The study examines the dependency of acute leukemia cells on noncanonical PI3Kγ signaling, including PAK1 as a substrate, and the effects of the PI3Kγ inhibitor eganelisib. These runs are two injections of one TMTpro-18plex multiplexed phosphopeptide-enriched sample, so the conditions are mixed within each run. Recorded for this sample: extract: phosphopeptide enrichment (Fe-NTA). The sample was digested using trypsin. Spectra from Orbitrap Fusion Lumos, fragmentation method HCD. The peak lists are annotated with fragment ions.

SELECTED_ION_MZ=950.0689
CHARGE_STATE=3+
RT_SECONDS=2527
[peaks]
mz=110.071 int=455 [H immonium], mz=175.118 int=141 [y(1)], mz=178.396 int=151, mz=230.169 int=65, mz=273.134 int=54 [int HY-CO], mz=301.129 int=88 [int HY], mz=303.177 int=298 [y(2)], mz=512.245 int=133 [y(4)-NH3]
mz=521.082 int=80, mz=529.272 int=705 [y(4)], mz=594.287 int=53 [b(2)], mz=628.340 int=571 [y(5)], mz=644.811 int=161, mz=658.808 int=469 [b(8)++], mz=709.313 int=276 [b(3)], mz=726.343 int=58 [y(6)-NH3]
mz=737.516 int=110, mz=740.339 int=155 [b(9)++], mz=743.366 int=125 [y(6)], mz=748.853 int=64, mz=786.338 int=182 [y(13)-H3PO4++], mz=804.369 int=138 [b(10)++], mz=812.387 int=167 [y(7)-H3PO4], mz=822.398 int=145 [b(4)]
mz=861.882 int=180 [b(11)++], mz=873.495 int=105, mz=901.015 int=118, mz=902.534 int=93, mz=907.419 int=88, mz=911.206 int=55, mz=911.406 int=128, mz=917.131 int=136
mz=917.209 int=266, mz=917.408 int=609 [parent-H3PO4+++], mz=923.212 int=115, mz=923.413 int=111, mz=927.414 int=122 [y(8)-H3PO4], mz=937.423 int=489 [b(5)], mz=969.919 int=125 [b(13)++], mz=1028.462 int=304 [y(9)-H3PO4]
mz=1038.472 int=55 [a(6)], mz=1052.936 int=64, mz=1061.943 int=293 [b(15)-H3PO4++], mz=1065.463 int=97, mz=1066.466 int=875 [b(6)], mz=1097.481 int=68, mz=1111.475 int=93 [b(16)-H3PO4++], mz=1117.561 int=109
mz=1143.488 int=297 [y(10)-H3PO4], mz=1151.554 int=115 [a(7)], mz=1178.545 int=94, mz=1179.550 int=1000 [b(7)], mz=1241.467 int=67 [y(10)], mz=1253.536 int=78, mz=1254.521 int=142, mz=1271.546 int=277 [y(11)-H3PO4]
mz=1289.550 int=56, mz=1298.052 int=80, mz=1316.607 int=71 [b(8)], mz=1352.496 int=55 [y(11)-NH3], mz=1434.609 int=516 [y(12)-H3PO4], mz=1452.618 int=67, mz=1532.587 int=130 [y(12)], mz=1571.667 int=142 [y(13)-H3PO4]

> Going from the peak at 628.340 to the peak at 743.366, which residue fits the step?
Delta = 115.026; match: aspartate (D) (residue mass 115.027).

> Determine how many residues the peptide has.
Residue count: 20.

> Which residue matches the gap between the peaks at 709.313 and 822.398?
Peak-to-peak difference 113.085; matches leucine or isoleucine (L/I), residue mass 113.084.

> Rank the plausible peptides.
(tmtpro)-C(cam)EDLDELHYQDTDS(ph)DVPEQR
Confidence in the match: very high, 99%

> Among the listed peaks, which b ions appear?
b2, b3, b4, b5, b6, b7, b8, b9, b10, b11 and b13.

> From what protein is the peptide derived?
Myb-related protein B (MYBL2, P10244), residues 7 to 26.